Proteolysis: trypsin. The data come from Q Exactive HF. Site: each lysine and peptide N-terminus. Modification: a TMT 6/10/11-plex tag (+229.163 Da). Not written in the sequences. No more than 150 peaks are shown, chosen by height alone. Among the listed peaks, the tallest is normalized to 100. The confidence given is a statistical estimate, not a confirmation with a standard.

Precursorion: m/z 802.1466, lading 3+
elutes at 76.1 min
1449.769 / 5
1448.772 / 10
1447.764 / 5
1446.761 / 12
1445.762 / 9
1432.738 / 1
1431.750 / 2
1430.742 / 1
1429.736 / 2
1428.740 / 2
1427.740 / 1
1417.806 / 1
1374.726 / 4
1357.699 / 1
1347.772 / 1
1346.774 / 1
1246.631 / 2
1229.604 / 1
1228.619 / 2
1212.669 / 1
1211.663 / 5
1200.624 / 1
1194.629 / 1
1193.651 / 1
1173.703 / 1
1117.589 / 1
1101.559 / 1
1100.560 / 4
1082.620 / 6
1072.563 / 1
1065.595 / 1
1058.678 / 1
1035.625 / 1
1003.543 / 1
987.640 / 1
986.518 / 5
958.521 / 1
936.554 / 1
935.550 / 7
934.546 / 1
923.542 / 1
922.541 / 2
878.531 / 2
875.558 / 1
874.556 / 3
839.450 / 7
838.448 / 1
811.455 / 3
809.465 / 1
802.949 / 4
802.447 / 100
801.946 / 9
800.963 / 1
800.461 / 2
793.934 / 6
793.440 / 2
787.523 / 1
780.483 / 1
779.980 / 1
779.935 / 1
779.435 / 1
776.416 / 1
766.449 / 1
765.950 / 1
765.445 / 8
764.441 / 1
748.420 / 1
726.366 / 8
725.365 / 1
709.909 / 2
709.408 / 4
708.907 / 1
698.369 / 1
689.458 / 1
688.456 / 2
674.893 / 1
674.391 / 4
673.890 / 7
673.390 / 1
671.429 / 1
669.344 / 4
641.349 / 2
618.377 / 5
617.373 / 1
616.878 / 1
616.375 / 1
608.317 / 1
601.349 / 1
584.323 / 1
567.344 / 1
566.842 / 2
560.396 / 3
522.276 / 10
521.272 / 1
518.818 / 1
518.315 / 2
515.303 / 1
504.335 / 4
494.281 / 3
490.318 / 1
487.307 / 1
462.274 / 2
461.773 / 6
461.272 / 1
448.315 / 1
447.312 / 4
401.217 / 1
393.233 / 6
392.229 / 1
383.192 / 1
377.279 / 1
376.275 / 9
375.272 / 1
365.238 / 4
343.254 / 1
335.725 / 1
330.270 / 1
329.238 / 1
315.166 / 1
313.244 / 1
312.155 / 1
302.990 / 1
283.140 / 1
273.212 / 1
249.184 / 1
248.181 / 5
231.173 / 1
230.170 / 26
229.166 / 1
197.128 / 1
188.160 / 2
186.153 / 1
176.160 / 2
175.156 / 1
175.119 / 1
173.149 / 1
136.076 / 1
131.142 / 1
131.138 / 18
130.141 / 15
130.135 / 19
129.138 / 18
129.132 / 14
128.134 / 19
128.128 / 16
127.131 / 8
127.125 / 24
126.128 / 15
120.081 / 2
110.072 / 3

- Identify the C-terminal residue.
  Residue: lysine (K).

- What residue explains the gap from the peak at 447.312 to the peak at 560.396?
  The observed gap, 113.084, agrees with the residue mass of leucine or isoleucine (L/I), 113.084.

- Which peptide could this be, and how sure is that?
  KGYDLPVDAISVQLAK
Conf.: confident, 99%

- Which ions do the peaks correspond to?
  230.170 -> cleaved tag, 127.125 -> reporter ion, 128.134 -> reporter ion, 130.135 -> reporter ion, 131.138 -> reporter ion, 129.138 -> reporter ion, 128.128 -> reporter ion, 130.141 -> reporter ion, 126.128 -> reporter ion, 129.132 -> reporter ion, 376.275 -> y(1), 127.131 -> reporter ion, 673.890 -> b(8)^2+, 461.773 -> b(4)^2+, 709.408 -> b(9)^2+, 447.312 -> y(2), 674.391 -> b(8)^2+ isotope, 874.556 -> y(6), 560.396 -> y(3), 688.456 -> y(4), 709.909 -> b(9)^2+ isotope, 922.541 -> b(4), 462.274 -> b(4)^2+ isotope, 518.315 -> b(5)^2+, 800.461 -> b(11)-18^2+, 566.842 -> b(6)^2+, 616.375 -> b(7)^2+, 1035.625 -> b(5), 787.523 -> y(5), 671.429 -> y(4)-17, 1346.774 -> b(8), 800.963 -> b(11)-18^2+ isotope, 231.173 -> cleaved tag isotope, 518.818 -> b(5)^2+ isotope, 923.542 -> b(4) isotope, 1417.806 -> b(9), 136.076 -> immonium Y, 809.465 -> b(11)^2+, 875.558 -> y(6) isotope, 1173.703 -> y(9), 674.893 -> b(8)^2+ 2nd isotope, 567.344 -> b(6)^2+ isotope, 987.640 -> y(7), 377.279 -> y(1) isotope, 1347.772 -> b(8) isotope, 689.458 -> y(4) isotope, 448.315 -> y(2) isotope, 616.878 -> b(7)^2+ isotope, 1058.678 -> y(8), 131.142 -> reporter ion
Likely interfering peptide: YEFGIFNQK/2 at m/z 802.44, with 504.335 -> y(2), 522.276 -> b(2), 618.377 -> y(3), 669.344 -> b(3), 726.366 -> b(4), 765.445 -> y(4), 839.450 -> b(5), 878.531 -> y(5), 935.550 -> y(6), 986.518 -> b(6), 1082.620 -> y(7), 1100.560 -> b(7), 1211.663 -> y(8), 1228.619 -> b(8)